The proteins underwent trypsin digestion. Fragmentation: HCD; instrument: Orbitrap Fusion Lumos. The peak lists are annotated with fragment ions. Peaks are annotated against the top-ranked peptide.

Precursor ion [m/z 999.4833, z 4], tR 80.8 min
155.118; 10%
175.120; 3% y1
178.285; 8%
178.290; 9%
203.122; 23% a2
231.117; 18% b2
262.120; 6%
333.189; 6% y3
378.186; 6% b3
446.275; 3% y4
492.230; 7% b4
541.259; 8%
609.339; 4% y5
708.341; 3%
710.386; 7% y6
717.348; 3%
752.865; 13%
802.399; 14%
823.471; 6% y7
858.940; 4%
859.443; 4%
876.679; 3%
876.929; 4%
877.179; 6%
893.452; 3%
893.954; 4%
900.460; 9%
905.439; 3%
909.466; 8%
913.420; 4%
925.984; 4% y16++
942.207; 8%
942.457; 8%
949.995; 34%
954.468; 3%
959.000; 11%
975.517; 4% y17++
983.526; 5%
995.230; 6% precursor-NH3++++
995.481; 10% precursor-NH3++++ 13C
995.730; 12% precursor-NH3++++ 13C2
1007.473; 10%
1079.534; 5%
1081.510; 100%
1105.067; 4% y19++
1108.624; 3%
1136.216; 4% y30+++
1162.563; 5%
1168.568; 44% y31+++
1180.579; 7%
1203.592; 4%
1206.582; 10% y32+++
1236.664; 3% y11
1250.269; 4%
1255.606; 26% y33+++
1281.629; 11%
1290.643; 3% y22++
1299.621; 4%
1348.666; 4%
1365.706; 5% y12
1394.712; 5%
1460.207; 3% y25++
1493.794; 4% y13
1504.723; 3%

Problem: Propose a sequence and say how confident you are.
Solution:
  VMFNPGDTITSHDGWQMQVEEVKEENGLLTYIGTR 99%
Another precursor seems to contribute: KTAEDYLGEPVTEAVITVPAYFNDAQR, charge 3, m/z 999.84; its peaks: 913.420 -> y7 | 1007.473 -> b9 | 1081.510 -> y9 | 1180.579 -> y10 | 1203.592 -> b11 | 1281.629 -> y11 | 1394.712 -> y12 | 1504.723 -> b14